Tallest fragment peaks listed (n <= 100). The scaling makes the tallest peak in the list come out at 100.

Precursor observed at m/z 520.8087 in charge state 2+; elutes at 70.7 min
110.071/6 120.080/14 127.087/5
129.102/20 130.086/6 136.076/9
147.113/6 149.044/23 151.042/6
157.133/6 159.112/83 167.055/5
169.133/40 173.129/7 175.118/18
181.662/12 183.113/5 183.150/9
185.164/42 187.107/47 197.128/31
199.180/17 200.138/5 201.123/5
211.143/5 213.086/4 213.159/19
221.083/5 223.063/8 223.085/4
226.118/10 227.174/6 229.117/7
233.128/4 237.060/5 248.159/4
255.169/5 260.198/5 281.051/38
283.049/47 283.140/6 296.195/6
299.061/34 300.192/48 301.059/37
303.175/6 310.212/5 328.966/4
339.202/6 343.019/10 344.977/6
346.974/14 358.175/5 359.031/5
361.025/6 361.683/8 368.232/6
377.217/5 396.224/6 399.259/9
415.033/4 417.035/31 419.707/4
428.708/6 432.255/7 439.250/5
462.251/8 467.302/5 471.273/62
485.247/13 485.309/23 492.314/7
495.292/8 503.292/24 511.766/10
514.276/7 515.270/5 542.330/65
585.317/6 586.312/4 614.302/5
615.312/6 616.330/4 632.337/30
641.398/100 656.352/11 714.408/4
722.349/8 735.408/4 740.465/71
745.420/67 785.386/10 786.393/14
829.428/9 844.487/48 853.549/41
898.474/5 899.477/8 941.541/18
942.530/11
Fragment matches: 175.118 is y1+, 303.175 is y2+, 503.292 is y4+, 632.337 is y5+, 745.420 is y6+, 844.487 is y7+, 941.541 is y8+, 471.273 is y8++, 197.128 is b2+, 296.195 is b3+, 615.312 is y5-NH3+, 169.133 is a2+, 310.212 is internal PVL
Interpretation: VPVLESLQR
Reliability: very strong, 99%
Mass error: +0.2 ppm
Share of listed intensity explained: 22%
Source protein: Probable arabinosyltransferase A (embA, P9WNL9)
Position in protein: 961-969
Probably mixed in: SVIVVGPQLK/2 at m/z 520.33, with 147.113 is y1+, 187.107 is b2+, 260.198 is y2+, 300.192 is b3+, 399.259 is b4+, 485.309 is y4+, 542.330 is y5+, 641.398 is y6+, 740.465 is y7+, 853.549 is y8+

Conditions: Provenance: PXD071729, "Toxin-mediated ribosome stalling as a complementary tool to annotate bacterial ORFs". The sample material stems from Mycobacterium tuberculosis H37Rv. Digestion enzyme: trypsin. The instrument used was Orbitrap Eclipse.